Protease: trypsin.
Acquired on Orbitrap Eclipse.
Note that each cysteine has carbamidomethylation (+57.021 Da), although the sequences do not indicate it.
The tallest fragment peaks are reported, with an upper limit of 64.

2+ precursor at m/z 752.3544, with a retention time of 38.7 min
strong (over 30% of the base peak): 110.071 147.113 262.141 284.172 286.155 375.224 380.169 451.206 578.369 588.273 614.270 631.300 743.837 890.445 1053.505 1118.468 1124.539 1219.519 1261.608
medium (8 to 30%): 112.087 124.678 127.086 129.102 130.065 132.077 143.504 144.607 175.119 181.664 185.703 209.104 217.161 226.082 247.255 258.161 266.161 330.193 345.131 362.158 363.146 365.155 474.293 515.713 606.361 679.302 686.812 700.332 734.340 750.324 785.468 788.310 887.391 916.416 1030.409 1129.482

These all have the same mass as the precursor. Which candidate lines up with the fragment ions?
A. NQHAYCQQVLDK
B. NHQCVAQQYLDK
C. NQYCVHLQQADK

Option A. The number of matched b and y ions is 16 for A, 7 for B and 5 for C.

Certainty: confident, 99%
Peak labels: y1 = 147.113, y2 = 262.141, y3 = 375.224, y4 = 474.293, y7 = 890.445, y8 = 1053.505, y9 = 1124.539, y10 = 1261.608, y10²⁺ = 631.300, b3 = 380.169, b4 = 451.206, b5 = 614.270, b8 = 1030.409, b8²⁺ = 515.713, b9 = 1129.482, b11²⁺ = 679.302, y1-H2O = 129.102, y11-NH3²⁺ = 686.812, b2-NH3 = 226.082, b3-H2O = 362.158, b3-NH3 = 363.146, precursor-NH3²⁺ = 743.837, internal HA = 209.104, Imm-H = 110.071